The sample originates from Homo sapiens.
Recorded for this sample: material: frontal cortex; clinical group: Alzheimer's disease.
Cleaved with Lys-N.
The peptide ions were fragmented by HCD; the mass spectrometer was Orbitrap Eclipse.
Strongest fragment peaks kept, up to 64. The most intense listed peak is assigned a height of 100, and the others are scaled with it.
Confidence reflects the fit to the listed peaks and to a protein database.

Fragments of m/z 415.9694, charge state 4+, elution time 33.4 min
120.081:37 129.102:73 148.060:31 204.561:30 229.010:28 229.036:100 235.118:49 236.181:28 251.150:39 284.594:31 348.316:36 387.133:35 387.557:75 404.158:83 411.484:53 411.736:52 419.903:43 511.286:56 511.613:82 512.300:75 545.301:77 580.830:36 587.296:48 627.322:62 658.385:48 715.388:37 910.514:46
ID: KC[Carbamidomethyl]DPHIGLLHR[Dimethyl]GTE
Est. probability: 35%
Next best: something else - 65%
Peak assignments:
  404.16 b3+
  387.56 y10+++
  512.30 y9++
  627.32 y5+
  910.51 y8+
  419.90 y11+++
  580.83 y10++
  387.13 b3-NH3+
  148.06 y1+